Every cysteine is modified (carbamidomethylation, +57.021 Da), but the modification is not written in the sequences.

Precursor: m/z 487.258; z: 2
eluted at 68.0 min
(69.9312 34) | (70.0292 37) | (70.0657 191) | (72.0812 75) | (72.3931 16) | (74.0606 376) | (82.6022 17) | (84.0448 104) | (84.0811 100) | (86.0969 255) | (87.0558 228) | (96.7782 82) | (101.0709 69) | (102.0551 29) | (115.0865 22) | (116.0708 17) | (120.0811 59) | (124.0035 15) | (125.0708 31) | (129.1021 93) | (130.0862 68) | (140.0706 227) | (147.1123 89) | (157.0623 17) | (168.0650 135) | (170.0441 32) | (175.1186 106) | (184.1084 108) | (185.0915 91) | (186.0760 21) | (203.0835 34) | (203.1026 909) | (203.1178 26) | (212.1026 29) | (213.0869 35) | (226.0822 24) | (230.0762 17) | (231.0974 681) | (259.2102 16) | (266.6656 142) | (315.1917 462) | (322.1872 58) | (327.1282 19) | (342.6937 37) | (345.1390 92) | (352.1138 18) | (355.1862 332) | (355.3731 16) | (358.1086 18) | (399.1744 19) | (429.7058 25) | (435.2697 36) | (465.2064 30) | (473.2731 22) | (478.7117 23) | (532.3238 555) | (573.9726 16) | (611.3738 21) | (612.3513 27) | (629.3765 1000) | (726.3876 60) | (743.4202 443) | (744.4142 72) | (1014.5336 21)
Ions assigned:
y1+	175.1186
y2+	322.1872
y3+	435.2697
y4+	532.3238
y4++	266.6656
y5+	629.3765
y5++	315.1917
y6+	743.4202
b2+	231.0974
b3+	345.1390
y5-NH3+	612.3513
y6-NH3+	726.3876
b2-H2O+	213.0869
b3-H2O+	327.1282
a1+	74.0606
a2+	203.1026
int(NP-CO)	184.1084
int(NP)	212.1026
imm P	70.0657
imm E-H2O	84.0448
imm L/I	86.0969
imm N	87.0558
imm E	102.0551
imm F	120.0811
Interpretation: TENPPLFR
Confidence in the match: 99%
Other candidates: none close
Mods: none; Calculated mass: 972.5029 Da; Intensity explained: 74%; Cleavages seen: 6 of 7; Source protein: Lysine-sensitive aspartokinase 3 (lysC, P08660); Location: 293-300; Protein's organism: Escherichia coli; Residues whose order the peaks leave open: T1-E2

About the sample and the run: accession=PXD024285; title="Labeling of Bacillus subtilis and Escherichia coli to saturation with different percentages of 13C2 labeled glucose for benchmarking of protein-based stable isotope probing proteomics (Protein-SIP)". Species listed for the study: Escherichia coli and Bacillus subtilis subsp. subtilis 6051-HGW. Sample conditions: strain: K12; material: cells; medium: M9 minimal medium with glucose; treatment: glucose-2-13C labeling; dose: 0% 13C2 glucose (natural abundance). Digest: trypsin. Precursors were fragmented using HCD; instrument: Q Exactive Plus.